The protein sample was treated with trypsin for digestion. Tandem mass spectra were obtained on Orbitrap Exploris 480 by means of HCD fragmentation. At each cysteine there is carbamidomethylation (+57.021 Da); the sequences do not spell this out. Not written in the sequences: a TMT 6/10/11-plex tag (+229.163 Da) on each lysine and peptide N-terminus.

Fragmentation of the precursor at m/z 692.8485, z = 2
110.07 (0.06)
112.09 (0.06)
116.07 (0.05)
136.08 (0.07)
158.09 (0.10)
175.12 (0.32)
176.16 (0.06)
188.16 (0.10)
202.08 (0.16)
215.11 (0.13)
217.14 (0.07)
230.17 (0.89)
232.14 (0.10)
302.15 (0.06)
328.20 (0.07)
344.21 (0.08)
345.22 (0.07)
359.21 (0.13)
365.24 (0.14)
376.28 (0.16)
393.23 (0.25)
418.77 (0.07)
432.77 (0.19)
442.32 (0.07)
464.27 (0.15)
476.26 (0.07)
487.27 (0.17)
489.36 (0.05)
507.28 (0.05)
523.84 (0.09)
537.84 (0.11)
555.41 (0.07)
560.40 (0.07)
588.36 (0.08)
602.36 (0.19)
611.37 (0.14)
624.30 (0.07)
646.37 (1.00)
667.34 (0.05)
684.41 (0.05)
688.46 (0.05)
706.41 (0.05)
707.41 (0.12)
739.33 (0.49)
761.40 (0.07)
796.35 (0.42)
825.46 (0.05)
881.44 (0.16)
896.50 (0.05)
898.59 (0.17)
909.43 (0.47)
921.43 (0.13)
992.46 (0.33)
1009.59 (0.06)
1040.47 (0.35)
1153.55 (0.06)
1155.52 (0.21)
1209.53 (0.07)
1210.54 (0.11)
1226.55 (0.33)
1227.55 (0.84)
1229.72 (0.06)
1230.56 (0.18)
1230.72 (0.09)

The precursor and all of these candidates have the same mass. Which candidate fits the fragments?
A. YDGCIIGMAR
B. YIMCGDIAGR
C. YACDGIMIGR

Candidate C. Ion types: b and y; matched: 3 for A, 5 for B and 16 for C.

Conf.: secure
Peak annotations: 112.09 is R-NH3 immonium | 136.08 is Y immonium | 158.09 is y1-NH3 | 175.12 is y1 | 215.11 is y2-NH3 | 230.17 is intact tag | 232.14 is y2 | 302.15 is int(GIM) | 328.20 is y3-NH3 | 345.22 is y3 | 365.24 is a1 | 393.23 is b1 | 464.27 is b2 | 476.26 is y4 | 624.30 is b3 | 646.37 is y6 | 739.33 is b4 | 761.40 is y7 | 796.35 is b5 | 881.44 is a6 | 909.43 is b6 | 921.43 is y8 | 992.46 is y9 | 1040.47 is b7 | 1153.55 is b8
Likely co-fragmented peptide: EQPLQAIK/2 at m/z 692.93, with 376.28 is y1 | 487.27 is b2 | 489.36 is y2 | 560.40 is y3 | 688.46 is y4 | 825.46 is b5 | 896.50 is b6 | 898.59 is y6 | 1009.59 is b7